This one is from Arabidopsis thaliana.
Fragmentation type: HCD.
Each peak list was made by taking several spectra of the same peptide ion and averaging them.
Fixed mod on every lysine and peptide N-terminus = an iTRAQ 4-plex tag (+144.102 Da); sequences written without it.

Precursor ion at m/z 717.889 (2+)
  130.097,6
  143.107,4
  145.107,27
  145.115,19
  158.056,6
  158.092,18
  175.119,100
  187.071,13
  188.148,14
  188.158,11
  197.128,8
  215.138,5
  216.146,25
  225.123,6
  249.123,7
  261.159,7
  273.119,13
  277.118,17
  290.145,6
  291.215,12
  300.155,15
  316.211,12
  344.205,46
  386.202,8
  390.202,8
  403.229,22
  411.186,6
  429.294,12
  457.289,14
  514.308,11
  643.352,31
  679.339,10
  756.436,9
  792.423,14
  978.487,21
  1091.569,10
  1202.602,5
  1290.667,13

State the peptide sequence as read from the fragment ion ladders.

For the precursor at m/z 717.889 in charge state 2+, the neutral mass is 1433.763 Da.

y series, C-terminal end first, starting from the mass of water plus a proton (19.018):
y1 175.119: +156.101 = R
y2 290.145: +115.026 = D
y3 403.229: +113.084 = L/I
y5 679.339: +276.110 = a gap that fits E + F (order open)
y6 792.423: +113.084 = L/I
y 978.487: +186.064 = a gap that fits W, or A + D, or E + G (order open)
y 1091.569: +113.082 = L/I
Going from the last y ion to the whole peptide (MH+): 343.20 = a gap that fits A + Q, after taking off the terminal +144.10 (order open)

Reading the b ions from the N-terminus, with a proton (1.007) as the start:
b1 216.146: +215.139 = A with the terminal +144.10
b2 344.205: +128.059 = Q
b3 457.289: +113.084 = L/I
b4 514.308: +57.019 = G
b5 643.352: +129.044 = E
b6 756.436: +113.084 = L/I

These steps get as far as AQLGEL[276.110]LDR, leaving the gaps open. I and L are not distinguished.

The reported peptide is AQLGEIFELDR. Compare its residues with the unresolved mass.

The gap of 276.110 is FE, calculated 276.111.
Peptide mass: 1433.764 Da (calculated).

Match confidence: near certain, 99%
Labelled peaks: 145.107: whole tag; 158.092: y1-NH3; 175.119: y1; 187.071: internal GE; 216.146: b1; 249.123: internal FE-CO; 261.159: internal IF; 273.119: y2-NH3; 277.118: internal FE; 290.145: y2; 300.155: internal LGE; 316.211: a2; 344.205: b2; 386.202: y3-NH3; 390.202: internal EIF; 403.229: y3; 429.294: a3; 457.289: b3; 514.308: b4; 643.352: b5; 679.339: y5; 756.436: b6; 792.423: y6; 978.487: y8; 1091.569: y9; 1202.602: y10-NH3